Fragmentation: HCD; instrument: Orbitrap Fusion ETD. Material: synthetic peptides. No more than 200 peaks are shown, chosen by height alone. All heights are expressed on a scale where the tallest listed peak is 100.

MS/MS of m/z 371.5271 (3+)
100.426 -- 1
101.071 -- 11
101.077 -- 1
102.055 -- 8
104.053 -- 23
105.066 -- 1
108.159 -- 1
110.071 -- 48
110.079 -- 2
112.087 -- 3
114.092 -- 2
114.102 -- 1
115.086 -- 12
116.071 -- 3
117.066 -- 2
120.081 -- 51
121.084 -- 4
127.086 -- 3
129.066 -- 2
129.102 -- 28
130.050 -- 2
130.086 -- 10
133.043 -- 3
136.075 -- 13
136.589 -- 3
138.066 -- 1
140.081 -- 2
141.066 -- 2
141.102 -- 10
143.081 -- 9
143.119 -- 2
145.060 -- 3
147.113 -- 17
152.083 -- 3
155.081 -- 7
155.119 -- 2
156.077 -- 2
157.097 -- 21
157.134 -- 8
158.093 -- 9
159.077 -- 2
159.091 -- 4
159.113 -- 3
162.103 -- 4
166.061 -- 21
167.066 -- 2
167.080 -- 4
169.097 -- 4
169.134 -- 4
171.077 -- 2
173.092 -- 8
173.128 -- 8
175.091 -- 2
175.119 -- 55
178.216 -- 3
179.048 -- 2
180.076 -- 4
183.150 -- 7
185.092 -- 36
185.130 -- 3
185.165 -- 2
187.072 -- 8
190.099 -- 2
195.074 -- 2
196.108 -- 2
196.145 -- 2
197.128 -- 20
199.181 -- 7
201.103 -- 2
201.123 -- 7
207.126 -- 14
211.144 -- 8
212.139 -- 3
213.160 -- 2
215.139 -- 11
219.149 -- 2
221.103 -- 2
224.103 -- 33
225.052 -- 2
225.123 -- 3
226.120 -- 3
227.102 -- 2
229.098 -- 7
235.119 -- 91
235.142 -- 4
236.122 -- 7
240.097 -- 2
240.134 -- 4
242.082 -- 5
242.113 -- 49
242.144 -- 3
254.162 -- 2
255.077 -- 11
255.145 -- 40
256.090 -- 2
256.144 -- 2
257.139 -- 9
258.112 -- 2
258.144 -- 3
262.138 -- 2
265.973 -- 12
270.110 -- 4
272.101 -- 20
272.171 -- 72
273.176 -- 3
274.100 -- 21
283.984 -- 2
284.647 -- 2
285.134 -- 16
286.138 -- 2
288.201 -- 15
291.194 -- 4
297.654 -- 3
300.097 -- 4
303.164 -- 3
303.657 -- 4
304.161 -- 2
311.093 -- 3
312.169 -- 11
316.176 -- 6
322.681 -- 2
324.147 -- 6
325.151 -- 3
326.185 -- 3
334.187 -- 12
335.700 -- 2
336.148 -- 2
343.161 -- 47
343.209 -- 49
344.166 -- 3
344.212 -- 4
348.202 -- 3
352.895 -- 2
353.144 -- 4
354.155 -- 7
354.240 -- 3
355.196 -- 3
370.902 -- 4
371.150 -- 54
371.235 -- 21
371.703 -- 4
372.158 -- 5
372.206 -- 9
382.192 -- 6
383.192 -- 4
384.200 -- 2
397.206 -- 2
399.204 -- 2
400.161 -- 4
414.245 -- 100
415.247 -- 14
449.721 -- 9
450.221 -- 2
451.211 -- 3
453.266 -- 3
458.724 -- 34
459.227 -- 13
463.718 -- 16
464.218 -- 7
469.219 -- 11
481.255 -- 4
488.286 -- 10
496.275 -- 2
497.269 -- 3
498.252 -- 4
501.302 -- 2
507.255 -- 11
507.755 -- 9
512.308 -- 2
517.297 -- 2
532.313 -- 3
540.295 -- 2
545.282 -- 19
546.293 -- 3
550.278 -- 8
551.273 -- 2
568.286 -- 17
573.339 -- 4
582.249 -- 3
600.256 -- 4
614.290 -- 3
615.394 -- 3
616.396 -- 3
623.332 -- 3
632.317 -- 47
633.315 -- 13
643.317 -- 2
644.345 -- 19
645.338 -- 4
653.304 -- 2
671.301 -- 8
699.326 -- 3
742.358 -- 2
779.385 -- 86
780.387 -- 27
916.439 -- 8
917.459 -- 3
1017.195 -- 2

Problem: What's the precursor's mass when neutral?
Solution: 1111.559 Da [(m/z − 1.00728) × 3].

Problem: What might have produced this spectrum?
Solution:
#1 VPHFSMAAPR [secure, 99%]

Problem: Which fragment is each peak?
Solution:
175.119 → y1
272.171 → y2
136.589 → y2^2+
343.209 → y3
414.245 → y4
545.282 → y5
632.317 → y6
779.385 → y7
916.439 → y8
458.724 → y8^2+
507.255 → y9^2+
197.128 → b2
334.187 → b3
481.255 → b4
568.286 → b5
284.647 → b5^2+
699.326 → b6
158.093 → y1-NH3
254.162 → y2-H2O
255.145 → y2-NH3
326.185 → y3-NH3
449.721 → y8-H2O^2+
498.252 → y9-H2O^2+
316.176 → b3-H2O
550.278 → b5-H2O
169.134 → a2
453.266 → a4
540.295 → a5
115.086 → int. AA-CO
141.102 → int. AP-CO
143.081 → int. AA
169.097 → int. AP
207.126 → int. PH-CO
235.119 → int. PH
240.134 → int. AAP
257.139 → int. HF-CO
285.134 → int. HF
382.192 → int. PHF
469.219 → int. PHFS
600.256 → int. PHFSM
671.301 → int. PHFSMA
104.053 → imm. M
110.071 → imm. H
112.087 → imm. R-NH3
120.081 → imm. F
121.084 → imm. F 13C
236.122 → int. PH 13C
256.144 → y2-NH3 13C
258.144 → int. HF-CO 13C
273.176 → y2 13C
286.138 → int. HF 13C
344.212 → y3 13C
415.247 → y4 13C
450.221 → y8-H2O^2+ 13C
459.227 → y8^2+ 13C
507.755 → y9^2+ 13C
546.293 → y5 13C
551.273 → b5-H2O 13C
633.315 → y6 13C
780.387 → y7 13C